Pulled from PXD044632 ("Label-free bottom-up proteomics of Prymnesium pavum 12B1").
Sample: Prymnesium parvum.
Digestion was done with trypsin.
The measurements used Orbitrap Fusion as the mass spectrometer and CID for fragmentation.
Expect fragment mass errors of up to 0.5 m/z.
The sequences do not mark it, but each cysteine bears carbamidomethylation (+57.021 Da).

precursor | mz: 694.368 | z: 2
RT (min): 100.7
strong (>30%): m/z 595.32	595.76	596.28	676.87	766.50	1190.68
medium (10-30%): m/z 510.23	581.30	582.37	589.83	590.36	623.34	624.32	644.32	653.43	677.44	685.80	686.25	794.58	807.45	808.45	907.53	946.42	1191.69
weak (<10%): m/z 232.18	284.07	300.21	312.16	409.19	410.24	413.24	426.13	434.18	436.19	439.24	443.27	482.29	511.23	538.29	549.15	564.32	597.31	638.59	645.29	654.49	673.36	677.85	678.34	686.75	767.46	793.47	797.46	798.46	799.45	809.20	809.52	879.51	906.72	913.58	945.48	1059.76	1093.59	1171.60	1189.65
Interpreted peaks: 409.19 is y3 +YAR | 538.29 is y4 +E | 595.32 is y5 +G | 807.45 is y7 +IV | 906.72 is y8 +V | 1189.65 is y10 +PW | 595.76 is y10^2 | 644.32 is y11^2 +P | 482.29 is b4 | 581.30 is b5 +V | 793.47 is b7 +IV | 1171.60 is y10-18 | 686.25 is prec-17^2
Interpretation: TPPWVIVGEYAR 0.99
Modifications: none
Calculated monoisotopic mass: 1386.7296 Da
Share of listed intensity explained: 22%
Cleavages seen: 7 of 11
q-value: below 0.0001
From protein: Uncharacterized protein (AB1Y20_012059, A0AB34IME0)
Neutral mass: 1386.721 Da
Order not shown by the fragments: P3-W4, I6-V7, Y10-R12